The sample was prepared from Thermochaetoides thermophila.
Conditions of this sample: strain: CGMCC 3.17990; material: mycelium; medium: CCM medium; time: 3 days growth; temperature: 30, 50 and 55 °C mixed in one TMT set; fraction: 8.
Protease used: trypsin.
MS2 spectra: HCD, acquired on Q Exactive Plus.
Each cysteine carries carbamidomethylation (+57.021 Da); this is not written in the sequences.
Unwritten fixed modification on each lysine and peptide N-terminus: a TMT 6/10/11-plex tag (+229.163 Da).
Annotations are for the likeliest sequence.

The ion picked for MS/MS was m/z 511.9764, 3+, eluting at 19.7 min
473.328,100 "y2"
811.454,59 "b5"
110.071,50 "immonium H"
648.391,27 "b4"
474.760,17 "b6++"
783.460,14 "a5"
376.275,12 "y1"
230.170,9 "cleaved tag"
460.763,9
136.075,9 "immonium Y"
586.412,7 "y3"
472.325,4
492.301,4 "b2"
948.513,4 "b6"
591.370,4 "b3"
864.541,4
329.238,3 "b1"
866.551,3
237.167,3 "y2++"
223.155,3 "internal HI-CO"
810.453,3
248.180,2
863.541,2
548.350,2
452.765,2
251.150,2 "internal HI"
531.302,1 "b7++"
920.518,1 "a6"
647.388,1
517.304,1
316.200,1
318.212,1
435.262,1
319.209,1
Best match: VYVGYHIPK
Match probability: 99%
Alternatives: -
Modified residues: only the fixed ones
Elemental formula: C69[13C]8H118N14[15N]2O16
Monoisotopic mass: 1532.9121 Da
Error: -3.1 ppm
Intensity explained: 90%
Cleavages seen: 8 of 8
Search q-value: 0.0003
Protein's organism: Chaetomium thermophilum